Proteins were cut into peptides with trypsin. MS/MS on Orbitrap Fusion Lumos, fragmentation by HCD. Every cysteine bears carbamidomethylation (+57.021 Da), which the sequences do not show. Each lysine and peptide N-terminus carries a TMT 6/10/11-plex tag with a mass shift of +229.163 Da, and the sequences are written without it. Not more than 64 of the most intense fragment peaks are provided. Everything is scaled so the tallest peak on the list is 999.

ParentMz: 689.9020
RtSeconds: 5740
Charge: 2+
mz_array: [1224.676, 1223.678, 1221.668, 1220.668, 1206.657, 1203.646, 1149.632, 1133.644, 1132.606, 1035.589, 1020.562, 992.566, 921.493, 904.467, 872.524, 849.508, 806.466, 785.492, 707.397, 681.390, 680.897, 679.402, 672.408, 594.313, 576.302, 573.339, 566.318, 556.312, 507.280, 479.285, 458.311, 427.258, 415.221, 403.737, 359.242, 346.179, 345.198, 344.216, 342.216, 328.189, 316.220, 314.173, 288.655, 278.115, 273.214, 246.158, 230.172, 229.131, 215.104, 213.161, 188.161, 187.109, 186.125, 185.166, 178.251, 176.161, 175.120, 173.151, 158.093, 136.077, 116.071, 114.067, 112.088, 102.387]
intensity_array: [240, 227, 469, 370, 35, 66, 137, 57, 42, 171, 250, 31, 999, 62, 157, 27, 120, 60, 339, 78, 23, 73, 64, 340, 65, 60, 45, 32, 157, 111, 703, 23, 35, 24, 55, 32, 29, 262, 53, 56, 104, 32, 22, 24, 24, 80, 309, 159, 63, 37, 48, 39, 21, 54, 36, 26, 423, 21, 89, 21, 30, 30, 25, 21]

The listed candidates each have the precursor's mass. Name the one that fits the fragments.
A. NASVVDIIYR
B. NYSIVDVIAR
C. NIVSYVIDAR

NYSIVDVIAR, choice B. Ion types: b and y; matched: 3 for A, 17 for B and 7 for C.

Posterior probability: 99%
Assigned peaks: {"y(1) +R": 175.120, "y(2) +A": 246.158, "y(3) +I": 359.242, "y(4) +V": 458.311, "y(5) +D": 573.339, "y(6) +V": 672.408, "y(7) +I": 785.492, "y(8) +S": 872.524, "y(9) +Y": 1035.589, "b(1) +N": 344.216, "b(2) +Y": 507.280, "b(3) +S": 594.313, "b(4) +I": 707.397, "b(5) +V": 806.466, "b(6) +D": 921.493, "b(7) +V": 1020.562, "b(8) +I": 1133.644, "y(1)-NH3": 158.093, "y(2)-NH3": 229.131, "y(3)-NH3": 342.216, "y(5)-NH3": 556.312, "b(3)-H2O": 576.302, "b(6)-NH3": 904.467, "a(1)": 316.220, "a(2)": 479.285, "a(3)": 566.318, "a(4)": 679.402, "a(7)": 992.566, "prec-H2O^2+": 680.897, "prec-NH3^2+": 681.390, "int IV-CO": 185.166, "int VD-CO": 187.109, "int IV": 213.161, "int VD": 215.104, "int VDV": 314.173, "int IVD": 328.189, "int SIVD": 415.221, "int IVDV": 427.258, "imm. R-NH3": 112.088, "imm. Y": 136.077, "tag ion": 230.172}